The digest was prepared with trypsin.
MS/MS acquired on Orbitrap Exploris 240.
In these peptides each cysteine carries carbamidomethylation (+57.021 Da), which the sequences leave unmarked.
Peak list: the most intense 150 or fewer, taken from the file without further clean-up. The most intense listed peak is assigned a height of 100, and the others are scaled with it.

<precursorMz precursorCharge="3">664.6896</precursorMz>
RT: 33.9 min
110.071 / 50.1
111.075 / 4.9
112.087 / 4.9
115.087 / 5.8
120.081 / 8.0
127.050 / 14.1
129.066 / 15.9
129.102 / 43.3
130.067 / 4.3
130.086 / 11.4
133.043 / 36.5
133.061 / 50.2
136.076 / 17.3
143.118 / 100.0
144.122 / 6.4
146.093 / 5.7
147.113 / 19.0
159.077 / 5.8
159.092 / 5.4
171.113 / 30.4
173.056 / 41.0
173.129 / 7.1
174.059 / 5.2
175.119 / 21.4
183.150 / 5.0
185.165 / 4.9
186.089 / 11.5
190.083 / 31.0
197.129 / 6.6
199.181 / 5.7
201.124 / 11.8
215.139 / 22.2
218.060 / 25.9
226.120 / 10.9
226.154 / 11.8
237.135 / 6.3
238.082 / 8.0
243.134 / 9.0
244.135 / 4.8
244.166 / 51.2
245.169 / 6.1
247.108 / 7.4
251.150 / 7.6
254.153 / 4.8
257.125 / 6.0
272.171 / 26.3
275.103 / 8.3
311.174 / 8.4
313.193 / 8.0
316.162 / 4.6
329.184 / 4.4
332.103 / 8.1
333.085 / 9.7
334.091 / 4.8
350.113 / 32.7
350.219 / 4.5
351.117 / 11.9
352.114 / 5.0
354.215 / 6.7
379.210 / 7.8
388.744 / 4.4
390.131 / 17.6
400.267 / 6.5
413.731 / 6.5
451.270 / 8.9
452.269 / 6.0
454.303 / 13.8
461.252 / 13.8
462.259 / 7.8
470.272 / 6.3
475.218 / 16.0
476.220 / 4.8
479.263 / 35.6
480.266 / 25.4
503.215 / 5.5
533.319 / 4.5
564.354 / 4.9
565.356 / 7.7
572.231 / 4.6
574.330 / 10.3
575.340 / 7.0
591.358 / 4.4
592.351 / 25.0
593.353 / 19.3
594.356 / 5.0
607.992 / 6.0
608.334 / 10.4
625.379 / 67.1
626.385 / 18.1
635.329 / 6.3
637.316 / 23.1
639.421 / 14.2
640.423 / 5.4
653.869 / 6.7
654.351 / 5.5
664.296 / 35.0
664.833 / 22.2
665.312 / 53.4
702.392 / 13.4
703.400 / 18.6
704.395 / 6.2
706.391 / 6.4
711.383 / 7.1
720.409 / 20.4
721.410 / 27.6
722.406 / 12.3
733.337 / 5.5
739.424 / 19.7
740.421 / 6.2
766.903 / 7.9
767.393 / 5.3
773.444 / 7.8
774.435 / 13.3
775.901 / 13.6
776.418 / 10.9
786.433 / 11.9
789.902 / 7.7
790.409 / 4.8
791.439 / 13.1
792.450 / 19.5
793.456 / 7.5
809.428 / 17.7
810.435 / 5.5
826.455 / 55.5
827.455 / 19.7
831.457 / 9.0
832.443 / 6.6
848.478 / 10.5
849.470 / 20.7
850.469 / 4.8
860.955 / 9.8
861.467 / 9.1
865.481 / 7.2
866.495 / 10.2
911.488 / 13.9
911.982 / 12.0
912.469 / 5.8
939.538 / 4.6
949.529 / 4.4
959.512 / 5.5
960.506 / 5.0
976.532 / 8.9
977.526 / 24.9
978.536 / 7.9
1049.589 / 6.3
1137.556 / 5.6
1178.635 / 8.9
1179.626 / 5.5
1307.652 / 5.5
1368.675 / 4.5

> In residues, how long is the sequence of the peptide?
18 residues.

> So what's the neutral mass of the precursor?
1991.047 Da, where the mass equals 3 times (m/z − 1.00728).

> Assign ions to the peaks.
y1 +K 147.113
y2 +P 244.166
y4 +PL 454.303
y6 +GK 639.421
y7++ +H 388.744
y9 +SW 1049.589
y10 +E 1178.635
y11++ +K 653.869
y12++ +D 711.383
y13++ +E 775.901
y14++ +I 832.443
y15++ +G 860.955
y16++ +T 911.488
y16+++ 607.992
b2 +GI 171.113
b4 +TG 329.184
y1-H2O 129.102
y1-NH3 130.086
y2-H2O 226.154
y13-H2O++ 766.903
y13-NH3++ 767.393
y17-NH3++ 959.512
b3-H2O 254.153
b4-H2O 311.174
a2 143.118
imm. H 110.071
imm. W 159.092
imm. H isotope 111.075
a2 isotope 144.122
y2 isotope 245.169
y6 isotope 640.423

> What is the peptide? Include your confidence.
GITGIEDKESWHGKPLPK [99%]